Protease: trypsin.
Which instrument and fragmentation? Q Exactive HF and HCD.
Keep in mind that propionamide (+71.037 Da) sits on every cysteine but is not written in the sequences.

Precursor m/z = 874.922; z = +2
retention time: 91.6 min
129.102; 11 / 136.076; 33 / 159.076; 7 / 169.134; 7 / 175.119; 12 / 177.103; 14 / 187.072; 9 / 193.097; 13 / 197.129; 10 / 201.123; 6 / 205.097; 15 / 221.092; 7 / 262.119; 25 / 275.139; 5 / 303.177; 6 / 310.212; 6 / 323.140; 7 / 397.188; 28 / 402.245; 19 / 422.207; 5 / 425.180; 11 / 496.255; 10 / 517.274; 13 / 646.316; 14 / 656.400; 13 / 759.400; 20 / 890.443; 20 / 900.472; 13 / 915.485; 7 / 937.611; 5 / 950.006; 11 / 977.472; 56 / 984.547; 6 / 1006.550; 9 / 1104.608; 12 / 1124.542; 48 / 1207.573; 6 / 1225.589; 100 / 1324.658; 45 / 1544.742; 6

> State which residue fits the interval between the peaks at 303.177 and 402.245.
Gap: 99.068 | Match: valine (V) | Residue mass: 99.068

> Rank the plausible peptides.
GFGYVTFSMLEDVQR
Estimated probability: 99%
Alternatives: n/a

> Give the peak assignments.
m/z 136.076: imm. Y
m/z 175.119: y1
m/z 177.103: a2
m/z 193.097: internal GY-28
m/z 201.123: internal VT
m/z 205.097: b2
m/z 221.092: internal GY
m/z 262.119: b3
m/z 303.177: y2
m/z 397.188: a4
m/z 402.245: y3
m/z 425.180: b4
m/z 517.274: y4
m/z 646.316: y5
m/z 759.400: y6
m/z 890.443: y7
m/z 977.472: y8
m/z 1124.542: y9
m/z 1207.573: y10-18
m/z 1225.589: y10
m/z 1324.658: y11
m/z 1544.742: y13

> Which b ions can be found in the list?
b2, b3 and b4.

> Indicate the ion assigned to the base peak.
m/z 1225.589 is assigned as y10, that is, the last 10 residues (TFSMLEDVQR), charge 1+.

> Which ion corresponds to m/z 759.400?
m/z 759.400 represents y6, namely the last 6 residues (LEDVQR), charge 1+.

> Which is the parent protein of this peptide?
RNA-binding protein 28 (RBM28, Q9NW13), residues 46 to 60.